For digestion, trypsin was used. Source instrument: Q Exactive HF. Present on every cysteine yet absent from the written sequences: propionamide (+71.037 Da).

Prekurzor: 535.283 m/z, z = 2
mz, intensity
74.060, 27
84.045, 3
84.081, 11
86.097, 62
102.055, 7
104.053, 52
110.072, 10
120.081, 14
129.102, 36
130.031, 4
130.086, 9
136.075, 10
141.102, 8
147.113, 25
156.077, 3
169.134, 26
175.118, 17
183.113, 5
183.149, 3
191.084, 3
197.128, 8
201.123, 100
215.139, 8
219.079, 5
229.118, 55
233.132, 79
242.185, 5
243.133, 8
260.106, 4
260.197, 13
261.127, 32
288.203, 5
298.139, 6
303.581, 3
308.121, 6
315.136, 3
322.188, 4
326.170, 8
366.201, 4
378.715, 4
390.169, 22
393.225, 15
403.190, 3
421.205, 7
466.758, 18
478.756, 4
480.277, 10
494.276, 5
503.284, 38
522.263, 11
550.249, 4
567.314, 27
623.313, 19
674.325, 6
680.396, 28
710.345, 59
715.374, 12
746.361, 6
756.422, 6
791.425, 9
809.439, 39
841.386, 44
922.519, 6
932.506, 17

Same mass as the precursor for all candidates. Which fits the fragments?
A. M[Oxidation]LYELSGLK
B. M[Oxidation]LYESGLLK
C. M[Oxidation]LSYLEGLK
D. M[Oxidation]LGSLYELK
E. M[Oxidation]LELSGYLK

Chosen: E (M[Oxidation]LELSGYLK).

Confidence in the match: 0.99
Peak annotations: a2 = 233.132, immonium L/I = 86.097, immonium M = 104.053, y7 = 809.439, prec-CH4SO++ = 503.284, y1-H2O = 129.102, b2 = 261.127, y6 = 680.396, y5 = 567.314, y1 = 147.113, b3 = 390.169, y2 = 260.197, immonium K-NH3 = 84.081, y4 = 480.277, immonium Y = 136.075, y1-NH3 = 130.086, y7-H2O = 791.425, b3-CH4SO = 326.170, b2-CH4SO = 197.128, immonium E = 102.055, internal LSGY = 421.205, internal SGY = 308.121, y8 = 922.519, y2-H2O = 242.185, immonium E-H2O = 84.045
Likely also present: DLMSTEAFR, charge 2, m/z 535.25; its peaks: y1 = 175.118, b2 = 229.118, y2 = 322.188, y3 = 393.225, y4 = 522.263, y5 = 623.313, y6 = 710.345, y7 = 841.386